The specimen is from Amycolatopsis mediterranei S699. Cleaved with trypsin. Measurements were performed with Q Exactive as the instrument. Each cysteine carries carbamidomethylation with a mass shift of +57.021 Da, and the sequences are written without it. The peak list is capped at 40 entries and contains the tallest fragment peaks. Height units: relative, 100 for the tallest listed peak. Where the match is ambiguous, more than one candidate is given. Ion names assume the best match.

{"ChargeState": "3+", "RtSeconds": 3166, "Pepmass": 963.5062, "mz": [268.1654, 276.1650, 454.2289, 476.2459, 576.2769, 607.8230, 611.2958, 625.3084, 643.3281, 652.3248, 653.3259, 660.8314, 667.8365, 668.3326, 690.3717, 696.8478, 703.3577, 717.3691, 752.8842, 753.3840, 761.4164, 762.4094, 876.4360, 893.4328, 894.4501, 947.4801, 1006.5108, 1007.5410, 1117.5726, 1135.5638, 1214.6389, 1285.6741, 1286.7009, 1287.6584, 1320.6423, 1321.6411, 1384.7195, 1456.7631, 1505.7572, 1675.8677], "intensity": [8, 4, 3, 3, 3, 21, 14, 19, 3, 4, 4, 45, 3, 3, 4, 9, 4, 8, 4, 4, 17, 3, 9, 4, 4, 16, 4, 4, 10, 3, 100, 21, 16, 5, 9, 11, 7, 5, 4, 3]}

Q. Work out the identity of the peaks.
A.
276.1650  y_2
476.2459  y_4
690.3717  y_6
761.4164  y_7
876.4360  y_8
947.4801  y_9
1117.5726  y_11
1214.6389  y_12
607.8230  y_12++
1285.6741  y_13
643.3281  y_13++
1384.7195  y_14
893.4328  b_9
1006.5108  b_10
1135.5638  b_11
625.3084  b_12++
1320.6423  b_13
660.8314  b_13++
717.3691  b_14++
752.8842  b_15++
652.3248  b_13-NH3++
268.1654  int. VAP
454.2289  int. PGLAD
753.3840  b_15++ M+1
1321.6411  b_13 M+1

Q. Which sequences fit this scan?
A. VTAAGQHEVLENALAVAPGLADATLAETR
Conf.: near certain
Also possible: none

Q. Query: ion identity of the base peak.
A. What appears at m/z 1214.6389 is y_12, namely the last 12 residues (PGLADATLAETR), charge 1+.

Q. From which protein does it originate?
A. Glycine/D-amino acid oxidase (RAM_10500, A0A9R0U7J6), residues 263 to 291.